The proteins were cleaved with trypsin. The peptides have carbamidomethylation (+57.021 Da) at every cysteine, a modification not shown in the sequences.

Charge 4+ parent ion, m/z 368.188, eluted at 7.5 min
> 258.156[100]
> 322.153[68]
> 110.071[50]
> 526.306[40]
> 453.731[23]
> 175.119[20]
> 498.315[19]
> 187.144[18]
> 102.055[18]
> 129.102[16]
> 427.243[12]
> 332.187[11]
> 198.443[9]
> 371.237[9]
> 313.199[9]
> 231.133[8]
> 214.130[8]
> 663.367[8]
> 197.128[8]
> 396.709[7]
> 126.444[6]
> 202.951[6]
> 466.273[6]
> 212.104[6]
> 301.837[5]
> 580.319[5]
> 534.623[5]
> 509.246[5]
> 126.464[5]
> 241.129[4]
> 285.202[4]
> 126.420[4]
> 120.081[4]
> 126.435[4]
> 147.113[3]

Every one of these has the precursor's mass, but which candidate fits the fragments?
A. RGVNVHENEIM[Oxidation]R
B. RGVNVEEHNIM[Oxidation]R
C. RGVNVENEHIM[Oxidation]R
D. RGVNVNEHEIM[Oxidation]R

RGVNVHENEIM[Oxidation]R, option A. The matched b and y ions number 10 for A, 6 for B, 6 for C and 7 for D.

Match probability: 0.99
Ions assigned:
ion	m/z
y2-CH4SO	258.156
y2	322.153
H immonium	110.071
b5	526.306
b8^2+	453.731
y1	175.119
a5	498.315
E immonium	102.055
b4	427.243
b6^2+	332.187
b3	313.199
b2	214.130
b6	663.367
b7^2+	396.709
b9-H2O^2+	509.246
a3	285.202